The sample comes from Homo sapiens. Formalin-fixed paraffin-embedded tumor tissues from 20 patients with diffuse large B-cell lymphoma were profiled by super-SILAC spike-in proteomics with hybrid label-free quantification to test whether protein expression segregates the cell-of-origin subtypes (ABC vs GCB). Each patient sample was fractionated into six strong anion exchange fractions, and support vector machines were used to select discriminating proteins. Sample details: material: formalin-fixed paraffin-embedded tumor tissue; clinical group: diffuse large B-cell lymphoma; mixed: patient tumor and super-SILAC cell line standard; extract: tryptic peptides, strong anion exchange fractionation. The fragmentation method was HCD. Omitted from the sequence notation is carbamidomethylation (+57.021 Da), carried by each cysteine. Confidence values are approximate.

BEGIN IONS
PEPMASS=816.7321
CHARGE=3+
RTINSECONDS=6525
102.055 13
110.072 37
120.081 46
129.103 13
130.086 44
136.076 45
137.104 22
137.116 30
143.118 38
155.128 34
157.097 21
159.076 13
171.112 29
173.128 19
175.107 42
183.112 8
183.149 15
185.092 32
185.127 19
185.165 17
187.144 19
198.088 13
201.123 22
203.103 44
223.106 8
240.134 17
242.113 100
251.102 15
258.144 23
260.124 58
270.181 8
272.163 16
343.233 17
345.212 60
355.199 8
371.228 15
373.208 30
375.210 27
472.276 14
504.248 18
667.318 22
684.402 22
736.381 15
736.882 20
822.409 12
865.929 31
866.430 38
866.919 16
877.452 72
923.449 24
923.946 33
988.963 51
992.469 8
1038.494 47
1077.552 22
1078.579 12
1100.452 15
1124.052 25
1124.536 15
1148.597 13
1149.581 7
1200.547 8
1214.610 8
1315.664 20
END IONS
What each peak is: y8+ 877.452, y10+ 1077.552, y11+ 1214.610, y12+ 1315.664, y14++ 736.381, y16++ 822.409, y17++ 865.929, y18++ 923.449, y19++ 988.963, y20++ 1038.494, b2+ 203.103, b3+ 260.124, b4+ 373.208, b5+ 472.276, b2-H2O+ 185.092, b3-H2O+ 242.113, b4-H2O+ 355.199, a2+ 175.107, internal GVT-H2O 240.134, internal GVT 258.144, internal GIV 270.181, internal TGI 272.163, internal TGIV 371.228, Imm-E 102.055, Imm-H 110.072, Imm-Y 136.076, y14++ isotope 736.882, y17++ isotope 866.430, y18++ isotope 923.946
Rank 1: TTGIVMDSGDGVTHTVPIYEGN(deam)AL (0.85)
Mods: deamidation on N22; Share of listed intensity explained: 55%; Backbone bonds with an ion: 12 of 23; Neutral mass: 2447.174 Da